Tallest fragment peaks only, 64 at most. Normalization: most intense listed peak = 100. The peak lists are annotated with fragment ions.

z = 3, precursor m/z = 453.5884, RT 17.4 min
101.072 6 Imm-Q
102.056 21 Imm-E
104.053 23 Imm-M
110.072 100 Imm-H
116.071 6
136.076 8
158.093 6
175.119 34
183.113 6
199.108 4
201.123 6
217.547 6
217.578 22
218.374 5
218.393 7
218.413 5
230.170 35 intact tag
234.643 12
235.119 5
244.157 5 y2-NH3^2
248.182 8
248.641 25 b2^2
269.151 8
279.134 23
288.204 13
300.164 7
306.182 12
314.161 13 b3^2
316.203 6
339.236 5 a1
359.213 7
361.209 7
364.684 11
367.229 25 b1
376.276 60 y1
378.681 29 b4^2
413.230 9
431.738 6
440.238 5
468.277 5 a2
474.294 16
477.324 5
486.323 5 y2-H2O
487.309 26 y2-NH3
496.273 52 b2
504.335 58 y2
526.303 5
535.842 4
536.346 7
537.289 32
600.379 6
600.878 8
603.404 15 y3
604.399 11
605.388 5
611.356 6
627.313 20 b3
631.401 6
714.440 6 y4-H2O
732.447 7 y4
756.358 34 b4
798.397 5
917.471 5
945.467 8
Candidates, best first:
- [TMT6plex]-HEMEVQK[TMT6plex] (99%)
Formula: C53[13C]8H101N13[15N]2O17S; Calculated mass: 1357.7430 Da; Explained intensity: 60%; Bonds covered: 6 of 6; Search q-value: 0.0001; Protein: Nibrin (Nbn, Q9JIL9); Protein's organism: Rattus norvegicus; Measured neutral mass: 1357.743 Da; Stretches of unproven order: none

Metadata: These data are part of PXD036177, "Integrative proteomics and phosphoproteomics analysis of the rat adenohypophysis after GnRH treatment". Organism: Rattus norvegicus. Conditions of this sample: material: adenohypophysis; multiplexed conditions: negative control and GnRH (gonadorelin) treated. Protease: trypsin. Mass spectrometer: Q Exactive HF. Fragmentation method: HCD.